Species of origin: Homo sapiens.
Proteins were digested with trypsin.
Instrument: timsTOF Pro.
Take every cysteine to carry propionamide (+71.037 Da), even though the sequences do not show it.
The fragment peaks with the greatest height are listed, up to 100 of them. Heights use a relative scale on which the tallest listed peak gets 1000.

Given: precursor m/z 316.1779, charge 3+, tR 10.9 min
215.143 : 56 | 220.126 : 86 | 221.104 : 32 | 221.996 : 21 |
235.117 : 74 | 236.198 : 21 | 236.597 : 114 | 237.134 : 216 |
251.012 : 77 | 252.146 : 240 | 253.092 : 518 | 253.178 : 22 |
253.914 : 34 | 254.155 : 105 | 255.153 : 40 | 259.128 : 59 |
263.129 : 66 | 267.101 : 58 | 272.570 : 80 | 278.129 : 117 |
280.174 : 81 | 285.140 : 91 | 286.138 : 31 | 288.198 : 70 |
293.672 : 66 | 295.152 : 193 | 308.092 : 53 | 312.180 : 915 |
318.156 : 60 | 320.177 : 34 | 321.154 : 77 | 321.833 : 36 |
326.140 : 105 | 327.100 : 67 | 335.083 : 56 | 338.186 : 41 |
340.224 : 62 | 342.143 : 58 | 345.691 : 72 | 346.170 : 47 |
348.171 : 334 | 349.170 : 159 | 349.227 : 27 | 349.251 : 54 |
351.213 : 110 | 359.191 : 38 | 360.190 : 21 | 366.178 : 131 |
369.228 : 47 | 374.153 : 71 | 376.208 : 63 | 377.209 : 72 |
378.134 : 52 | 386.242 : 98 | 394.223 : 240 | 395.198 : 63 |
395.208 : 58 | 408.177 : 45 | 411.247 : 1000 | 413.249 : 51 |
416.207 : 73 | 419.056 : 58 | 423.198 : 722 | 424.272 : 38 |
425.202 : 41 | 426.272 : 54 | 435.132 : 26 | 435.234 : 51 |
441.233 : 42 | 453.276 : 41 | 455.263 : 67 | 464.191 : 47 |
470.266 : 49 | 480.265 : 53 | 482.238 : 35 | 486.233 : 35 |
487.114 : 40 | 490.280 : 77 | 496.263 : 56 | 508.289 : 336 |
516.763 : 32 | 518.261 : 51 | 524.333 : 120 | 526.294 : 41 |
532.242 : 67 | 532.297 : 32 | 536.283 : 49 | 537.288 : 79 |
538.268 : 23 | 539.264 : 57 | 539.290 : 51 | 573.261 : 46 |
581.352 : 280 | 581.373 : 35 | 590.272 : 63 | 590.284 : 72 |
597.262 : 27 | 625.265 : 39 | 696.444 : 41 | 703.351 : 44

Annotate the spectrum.
237.134  int(VH)
253.092  b2
254.155  y4-NH3²⁺
286.138  int(DLG)
295.152  y2-NH3
312.180  y2
338.186  a3
348.171  b3-H2O
366.178  b3
394.223  y3-NH3
411.247  y3
423.198  b4
508.289  a5
524.333  y4
536.283  b5
581.352  y5

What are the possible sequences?
#1 HDLGIVHR (fairly high, 95%)

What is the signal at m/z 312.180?
The signal at m/z 312.180 is annotated y2: the last 2 residues (HR), charge 1+.

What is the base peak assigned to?
The ion observed at m/z 411.247 is y3. It represents the last 3 residues (VHR), charge 1+.

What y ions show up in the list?
y2, y3, y4 and y5.